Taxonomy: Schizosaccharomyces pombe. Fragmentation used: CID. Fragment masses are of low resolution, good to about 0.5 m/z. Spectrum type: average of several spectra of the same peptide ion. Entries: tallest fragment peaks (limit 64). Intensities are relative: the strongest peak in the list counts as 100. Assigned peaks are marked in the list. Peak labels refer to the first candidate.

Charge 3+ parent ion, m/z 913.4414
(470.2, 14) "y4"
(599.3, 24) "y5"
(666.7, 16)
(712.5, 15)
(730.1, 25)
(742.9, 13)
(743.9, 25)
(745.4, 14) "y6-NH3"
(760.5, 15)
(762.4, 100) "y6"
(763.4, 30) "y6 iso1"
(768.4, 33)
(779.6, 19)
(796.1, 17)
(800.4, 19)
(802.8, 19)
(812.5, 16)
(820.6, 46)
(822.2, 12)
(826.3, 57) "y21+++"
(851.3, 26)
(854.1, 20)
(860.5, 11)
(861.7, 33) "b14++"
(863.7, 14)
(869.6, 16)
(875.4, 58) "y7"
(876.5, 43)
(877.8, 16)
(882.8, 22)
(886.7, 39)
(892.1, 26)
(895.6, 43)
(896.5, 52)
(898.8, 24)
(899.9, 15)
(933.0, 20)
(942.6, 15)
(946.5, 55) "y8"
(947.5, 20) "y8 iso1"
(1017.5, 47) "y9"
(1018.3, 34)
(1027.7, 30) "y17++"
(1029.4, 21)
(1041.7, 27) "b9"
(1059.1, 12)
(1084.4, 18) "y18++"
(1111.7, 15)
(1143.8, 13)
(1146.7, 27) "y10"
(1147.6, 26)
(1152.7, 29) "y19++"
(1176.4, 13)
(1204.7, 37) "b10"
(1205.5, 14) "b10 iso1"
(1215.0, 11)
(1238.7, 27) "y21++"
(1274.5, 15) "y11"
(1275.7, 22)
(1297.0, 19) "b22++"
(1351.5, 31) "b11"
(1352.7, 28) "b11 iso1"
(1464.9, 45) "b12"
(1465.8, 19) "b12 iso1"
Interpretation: YVGDHLNELYFLQEAALYEDAHK
Probability: 99%
Modified residues: none
Formula: C126H180N30O39
Calculated mass: 2737.3024 Da
Source protein: Nucleoporin nup189 (nup189, Q9UTK4)
Protein's organism: Schizosaccharomyces pombe
Residues whose order the peaks leave open: Y1-V2, G3-D4, N7-L9, D20-H22